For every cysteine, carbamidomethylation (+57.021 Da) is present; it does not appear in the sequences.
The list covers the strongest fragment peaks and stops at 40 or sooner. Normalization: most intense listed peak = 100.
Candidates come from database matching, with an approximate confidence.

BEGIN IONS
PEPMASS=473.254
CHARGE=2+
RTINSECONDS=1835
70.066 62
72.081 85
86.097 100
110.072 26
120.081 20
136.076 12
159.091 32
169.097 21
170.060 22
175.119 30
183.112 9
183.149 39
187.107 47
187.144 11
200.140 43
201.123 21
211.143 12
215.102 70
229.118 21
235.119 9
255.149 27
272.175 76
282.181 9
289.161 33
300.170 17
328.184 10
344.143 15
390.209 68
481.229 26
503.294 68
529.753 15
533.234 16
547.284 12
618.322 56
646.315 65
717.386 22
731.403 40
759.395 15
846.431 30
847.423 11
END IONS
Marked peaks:
175.119  y1+ +R
390.209  y4+ +GAS
503.294  y5+ +L
618.322  y6+ +D
731.403  y7+ +L
846.431  y8+ +D
215.102  b2+ +VD
328.184  b3+ +L
187.107  a2+
201.123  DL-CO internal
229.118  DL internal
344.143  DLD internal
72.081  imm V
86.097  imm L/I
ID: VDLDLGASR - 0.99
Mods: none; Calculated monoisotopic mass: 944.4927 Da; Share of listed intensity explained: 50%; Cleavages seen: 6 of 8; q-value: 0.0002; Source protein: Heat shock protein 83 (PSYICH_LOCUS3744, A0A9P0CMD7); Protein's organism: Psylliodes chrysocephalus; Observed mass: 944.493 Da

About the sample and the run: Organism(s): Psylliodes chrysocephalus. Experimental condition: material: whole body, adult females (pool of 4). enzyme=trypsin. These are HCD spectra acquired on Q Exactive.